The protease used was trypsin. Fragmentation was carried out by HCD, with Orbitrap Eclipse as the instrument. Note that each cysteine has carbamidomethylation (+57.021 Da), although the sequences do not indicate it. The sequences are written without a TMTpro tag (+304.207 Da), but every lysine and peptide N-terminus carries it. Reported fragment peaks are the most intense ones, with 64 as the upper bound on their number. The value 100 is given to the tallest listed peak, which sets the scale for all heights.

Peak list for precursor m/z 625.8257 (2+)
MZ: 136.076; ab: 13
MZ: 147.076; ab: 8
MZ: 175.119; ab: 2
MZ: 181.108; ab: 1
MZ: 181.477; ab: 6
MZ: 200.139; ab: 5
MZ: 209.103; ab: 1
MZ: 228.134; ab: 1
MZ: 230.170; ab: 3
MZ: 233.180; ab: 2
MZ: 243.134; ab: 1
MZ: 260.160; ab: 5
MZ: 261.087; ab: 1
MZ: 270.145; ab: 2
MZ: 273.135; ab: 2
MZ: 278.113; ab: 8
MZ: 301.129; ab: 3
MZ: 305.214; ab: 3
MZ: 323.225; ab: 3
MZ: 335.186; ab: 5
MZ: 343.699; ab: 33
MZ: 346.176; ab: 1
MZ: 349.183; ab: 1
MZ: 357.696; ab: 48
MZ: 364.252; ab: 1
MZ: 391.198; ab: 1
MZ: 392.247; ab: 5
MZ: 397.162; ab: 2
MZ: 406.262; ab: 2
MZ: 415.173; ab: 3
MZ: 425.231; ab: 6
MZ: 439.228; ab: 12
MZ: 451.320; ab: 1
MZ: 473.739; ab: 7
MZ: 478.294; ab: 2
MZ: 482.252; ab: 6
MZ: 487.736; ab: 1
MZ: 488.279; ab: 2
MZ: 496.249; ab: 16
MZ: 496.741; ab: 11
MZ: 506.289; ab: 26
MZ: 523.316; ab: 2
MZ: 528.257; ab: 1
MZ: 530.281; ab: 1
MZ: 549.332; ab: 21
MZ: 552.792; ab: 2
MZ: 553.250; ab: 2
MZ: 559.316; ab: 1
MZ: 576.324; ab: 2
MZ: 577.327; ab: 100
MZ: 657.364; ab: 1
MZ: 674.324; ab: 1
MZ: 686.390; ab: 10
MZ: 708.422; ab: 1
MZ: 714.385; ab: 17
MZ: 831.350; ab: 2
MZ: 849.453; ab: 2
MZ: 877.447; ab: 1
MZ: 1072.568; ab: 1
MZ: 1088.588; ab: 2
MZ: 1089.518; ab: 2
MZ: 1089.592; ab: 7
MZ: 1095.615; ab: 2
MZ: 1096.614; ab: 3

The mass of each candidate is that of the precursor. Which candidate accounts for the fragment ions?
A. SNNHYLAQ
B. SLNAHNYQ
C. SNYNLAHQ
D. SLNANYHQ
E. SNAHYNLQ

Best fit: E

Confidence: very high, 99%
What each peak is:
y1: 147.076
y2: 260.160
y5: 674.324
b1: 392.247
b2: 506.289
b3: 577.327
b4: 714.385
b4^2: 357.696
b5: 877.447
b5^2: 439.228
b6^2: 496.249
b7^2: 552.792
y2-NH3: 243.134
b2-H2O: 488.279
b3-H2O: 559.316
b4-NH3^2: 349.183
b6-NH3^2: 487.736
a1: 364.252
a2: 478.294
a3: 549.332
a4: 686.390
a5: 849.453
internal AH-CO: 181.108
internal NL-CO: 200.139
internal AH: 209.103
internal NL: 228.134
internal HY-CO: 273.135
internal YN: 278.113
internal HY: 301.129
internal YNL: 391.198
internal HYN: 415.173
internal HYNL: 528.257
imm. Y: 136.076
whole tag: 305.214